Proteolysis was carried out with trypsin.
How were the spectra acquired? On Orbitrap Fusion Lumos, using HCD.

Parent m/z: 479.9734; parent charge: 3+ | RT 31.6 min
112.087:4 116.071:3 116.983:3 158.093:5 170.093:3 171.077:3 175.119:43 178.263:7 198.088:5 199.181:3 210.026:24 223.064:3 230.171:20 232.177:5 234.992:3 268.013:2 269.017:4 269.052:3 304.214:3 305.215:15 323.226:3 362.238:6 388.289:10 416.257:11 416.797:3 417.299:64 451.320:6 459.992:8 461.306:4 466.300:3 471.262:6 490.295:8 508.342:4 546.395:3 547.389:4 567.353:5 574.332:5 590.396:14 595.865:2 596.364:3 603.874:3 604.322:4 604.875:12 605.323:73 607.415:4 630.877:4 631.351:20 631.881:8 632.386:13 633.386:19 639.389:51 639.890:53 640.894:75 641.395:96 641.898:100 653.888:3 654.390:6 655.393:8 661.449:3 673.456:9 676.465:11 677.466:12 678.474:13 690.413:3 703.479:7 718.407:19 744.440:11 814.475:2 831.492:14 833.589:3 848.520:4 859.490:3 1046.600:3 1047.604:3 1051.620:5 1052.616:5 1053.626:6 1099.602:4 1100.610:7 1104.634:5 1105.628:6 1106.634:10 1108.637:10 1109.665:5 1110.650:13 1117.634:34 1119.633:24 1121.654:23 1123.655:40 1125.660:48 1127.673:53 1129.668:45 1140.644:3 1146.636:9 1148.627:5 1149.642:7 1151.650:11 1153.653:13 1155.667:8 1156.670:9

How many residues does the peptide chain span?
It has 7 residues.

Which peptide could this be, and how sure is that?
1. [TMTpro]-GQDLLK[TMTpro]R, 99%

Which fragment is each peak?
- 605.323: b3
- 417.299: y4++
- 175.119: y1
- 718.407: b4
- 305.215: intact tag
- 831.492: b5
- 590.396: y2-NH3
- 490.295: b2
- 703.479: y3-NH3
- 362.238: b1
- 158.093: y1-NH3
- 112.087: immonium R-NH3
- 833.589: y4
- 466.300: y5-NH3++
- 304.214: y2++
- 690.413: a4